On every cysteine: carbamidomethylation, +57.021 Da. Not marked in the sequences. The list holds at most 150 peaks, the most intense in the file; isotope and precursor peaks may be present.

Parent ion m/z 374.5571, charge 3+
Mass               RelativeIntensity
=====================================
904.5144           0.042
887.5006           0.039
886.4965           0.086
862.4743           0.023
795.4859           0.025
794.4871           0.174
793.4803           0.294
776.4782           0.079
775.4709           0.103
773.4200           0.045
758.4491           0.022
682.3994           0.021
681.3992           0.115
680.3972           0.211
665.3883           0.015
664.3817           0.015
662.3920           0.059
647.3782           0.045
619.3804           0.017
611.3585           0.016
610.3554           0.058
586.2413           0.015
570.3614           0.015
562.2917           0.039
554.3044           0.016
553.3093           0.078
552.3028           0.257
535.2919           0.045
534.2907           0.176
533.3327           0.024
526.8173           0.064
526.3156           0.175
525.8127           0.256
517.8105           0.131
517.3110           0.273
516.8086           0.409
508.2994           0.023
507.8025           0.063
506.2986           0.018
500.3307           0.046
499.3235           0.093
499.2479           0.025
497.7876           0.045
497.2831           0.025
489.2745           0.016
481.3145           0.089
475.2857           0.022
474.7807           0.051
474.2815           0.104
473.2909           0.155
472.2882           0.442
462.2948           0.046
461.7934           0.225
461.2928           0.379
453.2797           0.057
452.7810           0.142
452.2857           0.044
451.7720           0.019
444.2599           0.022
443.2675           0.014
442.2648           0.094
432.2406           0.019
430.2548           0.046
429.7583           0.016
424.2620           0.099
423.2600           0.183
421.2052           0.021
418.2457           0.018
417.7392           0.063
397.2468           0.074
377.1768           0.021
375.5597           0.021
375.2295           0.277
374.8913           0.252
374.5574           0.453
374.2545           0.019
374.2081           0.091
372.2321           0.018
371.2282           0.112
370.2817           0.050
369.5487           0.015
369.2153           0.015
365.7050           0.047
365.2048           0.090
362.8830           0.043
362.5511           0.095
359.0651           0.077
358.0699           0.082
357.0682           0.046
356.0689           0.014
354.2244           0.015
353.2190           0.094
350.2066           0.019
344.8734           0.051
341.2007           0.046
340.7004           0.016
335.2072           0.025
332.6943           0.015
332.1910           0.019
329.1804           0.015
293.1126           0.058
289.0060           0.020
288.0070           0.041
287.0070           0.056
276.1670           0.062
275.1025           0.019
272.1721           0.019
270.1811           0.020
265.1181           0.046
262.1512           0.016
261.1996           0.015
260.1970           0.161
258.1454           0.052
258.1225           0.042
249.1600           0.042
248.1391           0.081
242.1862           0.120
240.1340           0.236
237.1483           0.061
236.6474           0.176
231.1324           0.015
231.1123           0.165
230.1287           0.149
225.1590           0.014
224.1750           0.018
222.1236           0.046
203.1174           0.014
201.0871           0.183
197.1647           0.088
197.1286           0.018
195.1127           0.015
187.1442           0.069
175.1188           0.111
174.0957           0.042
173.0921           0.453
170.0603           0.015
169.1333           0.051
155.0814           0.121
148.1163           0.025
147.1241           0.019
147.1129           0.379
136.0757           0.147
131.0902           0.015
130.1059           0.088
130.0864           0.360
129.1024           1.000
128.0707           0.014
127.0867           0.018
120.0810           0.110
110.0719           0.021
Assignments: 129.10 (y1-H2O); 374.56 (p^3); 173.09 (a2); 516.81 (y8-H2O^2); 147.11 (y1); 461.29 (y7^2); 130.09 (y1-NH3); 793.48 (y6); 375.23 (p^3 13C2); 517.31 (y8-H2O^2 13C); 552.30 (y4); 525.81 (y8^2); 374.89 (p^3 13C); 240.13 (int. EK-H2O); 461.79 (y7^2 13C); 680.40 (y5); 201.09 (b2); 423.26 (y3); 534.29 (y4-H2O); 526.32 (y8^2 13C); 794.49 (y6 13C); 260.20 (y2); 136.08 (Y immonium); 452.78 (y7-NH3^2); 517.81 (y8-H2O^2 13C2); 242.19 (y2-H2O); 681.40 (y5 13C); 371.23 (int. EKL); 775.47 (y6-H2O); 424.26 (y3 13C); 353.22 (int. EKL-H2O); 442.26 (b4); 499.32 (int. EKLK); 130.11 (y1-H2O 13C); 776.48 (y6-H2O 13C); 553.31 (y4 13C); 397.25 (y6^2); 526.82 (y8^2 13C2); 662.39 (y5-H2O); 293.11 (int. EY); 453.28 (y7-NH3^2 13C); 258.15 (int. EK); 370.28 (int. KLK); 500.33 (int. EKLK 13C); 265.12 (int. EY-CO); 462.29 (y7^2 13C2); 341.20 (b6-H2O^2); 535.29 (y4-H2O 13C); 452.29 (y7-H2O^2); 174.10 (a2 13C); 148.12 (y1 13C); 795.49 (y6 13C2); 862.47 (b7); 421.21 (int. KEY); 682.40 (y5 13C2); 332.19 (y5-NH3^2); 350.21 (b6^2); 275.10 (int. EY-H2O); 372.23 (int. EKL 13C); 340.70 (y5^2); 131.09 (y1-NH3 13C); 332.69 (y5-NH3^2 13C); 354.22 (int. EKL-H2O 13C); 261.20 (y2 13C); 570.36 (b5); 329.18 (b3); 443.27 (b4 13C)
Possible peptides:
#1 AEKLKEYLK (99%)
Modified residues: none
Chemical formula: C52H88N12O15
Monoisotopic mass: 1120.6492 Da
Precursor mass error: +0.2 ppm
Bond coverage: 8 of 8
Protein match: Vacuolar protein sorting-associated protein 4B (VPS4B, O75351)
Protein's organism: Homo sapiens
Neutral mass: 1120.649 Da
Order not shown by the fragments: none

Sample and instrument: Source organism: Homo sapiens. The protease used was trypsin. Precursor fragmentation: HCD.